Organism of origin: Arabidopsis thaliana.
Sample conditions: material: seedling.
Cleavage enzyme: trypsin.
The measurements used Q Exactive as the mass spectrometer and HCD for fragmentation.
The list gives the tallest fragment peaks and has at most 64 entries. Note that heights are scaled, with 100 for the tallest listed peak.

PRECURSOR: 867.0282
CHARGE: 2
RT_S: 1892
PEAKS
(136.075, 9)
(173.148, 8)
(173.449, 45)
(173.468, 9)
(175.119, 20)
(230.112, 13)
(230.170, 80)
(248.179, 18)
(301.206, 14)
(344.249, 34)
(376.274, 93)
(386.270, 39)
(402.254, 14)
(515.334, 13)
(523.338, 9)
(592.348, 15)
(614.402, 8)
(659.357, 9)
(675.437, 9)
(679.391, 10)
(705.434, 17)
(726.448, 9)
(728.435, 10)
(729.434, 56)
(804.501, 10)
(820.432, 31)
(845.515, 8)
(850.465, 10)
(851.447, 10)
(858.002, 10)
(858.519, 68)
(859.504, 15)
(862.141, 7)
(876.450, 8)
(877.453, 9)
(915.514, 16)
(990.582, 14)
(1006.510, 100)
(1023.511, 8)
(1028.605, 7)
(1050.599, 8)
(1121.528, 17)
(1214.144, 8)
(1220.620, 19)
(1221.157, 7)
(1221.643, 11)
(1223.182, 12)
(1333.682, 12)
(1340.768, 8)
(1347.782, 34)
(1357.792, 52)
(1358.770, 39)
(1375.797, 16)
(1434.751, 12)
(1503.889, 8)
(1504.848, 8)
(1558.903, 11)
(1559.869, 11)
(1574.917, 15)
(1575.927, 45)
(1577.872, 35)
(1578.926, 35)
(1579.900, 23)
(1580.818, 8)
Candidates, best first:
#1 [TMT6plex]-RPFLWVITDK[TMT6plex]	0.99
Modifications: a TMT 6/10/11-plex tag on the N-terminus and a TMT 6/10/11-plex tag on K10
Elemental formula: C78[13C]8H135N17[15N]2O18
Precursor error: -1.3 ppm
Stretches of unproven order: P2-L4, T8-D9
Assignments:
  230.170 cleaved tag
  376.274 y1
  386.270 b1
  592.348 y3
  679.391 b9++
  705.434 y4
  726.448 b4-NH3
  804.501 y5
  858.519 prec-NH3++
  990.582 y6
  1347.782 y9